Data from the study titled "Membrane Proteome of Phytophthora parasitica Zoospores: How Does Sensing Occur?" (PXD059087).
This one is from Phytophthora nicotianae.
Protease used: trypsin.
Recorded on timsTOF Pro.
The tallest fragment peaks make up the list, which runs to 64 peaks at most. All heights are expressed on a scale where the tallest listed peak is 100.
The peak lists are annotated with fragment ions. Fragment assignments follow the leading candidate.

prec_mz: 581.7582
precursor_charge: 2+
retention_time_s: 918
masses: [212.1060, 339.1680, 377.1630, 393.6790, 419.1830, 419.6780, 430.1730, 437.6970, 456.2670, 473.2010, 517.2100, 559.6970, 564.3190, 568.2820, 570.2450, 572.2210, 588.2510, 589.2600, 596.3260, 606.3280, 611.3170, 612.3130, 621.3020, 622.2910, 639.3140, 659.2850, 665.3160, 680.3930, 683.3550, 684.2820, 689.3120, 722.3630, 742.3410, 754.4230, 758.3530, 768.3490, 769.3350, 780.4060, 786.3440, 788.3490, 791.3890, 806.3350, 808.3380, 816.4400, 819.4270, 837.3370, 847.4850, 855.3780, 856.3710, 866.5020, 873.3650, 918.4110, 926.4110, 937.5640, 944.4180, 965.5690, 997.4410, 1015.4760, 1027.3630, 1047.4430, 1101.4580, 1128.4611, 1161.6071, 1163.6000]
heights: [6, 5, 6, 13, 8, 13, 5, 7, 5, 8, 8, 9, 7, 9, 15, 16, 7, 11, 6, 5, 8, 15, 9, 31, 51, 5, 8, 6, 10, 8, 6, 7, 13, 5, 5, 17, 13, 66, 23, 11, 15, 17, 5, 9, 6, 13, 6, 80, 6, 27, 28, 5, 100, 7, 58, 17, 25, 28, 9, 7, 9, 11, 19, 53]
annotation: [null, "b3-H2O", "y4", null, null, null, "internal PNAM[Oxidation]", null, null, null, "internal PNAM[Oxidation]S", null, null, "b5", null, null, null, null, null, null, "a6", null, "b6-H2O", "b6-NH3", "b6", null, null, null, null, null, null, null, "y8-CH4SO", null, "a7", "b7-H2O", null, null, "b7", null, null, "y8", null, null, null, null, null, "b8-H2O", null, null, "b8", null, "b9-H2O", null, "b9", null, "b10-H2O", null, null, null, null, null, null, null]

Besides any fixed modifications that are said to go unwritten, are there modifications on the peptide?
Yes, as follows: oxidation on M7.

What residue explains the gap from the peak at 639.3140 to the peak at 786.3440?
The difference is 147.0300, which corresponds to methionine (M) with oxidation, residue mass 147.0354.

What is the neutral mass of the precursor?
Taking the proton mass 1.00728 off the m/z and then multiplying by 2 gives 1161.502 Da.

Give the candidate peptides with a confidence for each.
QDLPNAM[Oxidation]SAAE (99%)

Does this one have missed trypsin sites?
Missed sites: 0.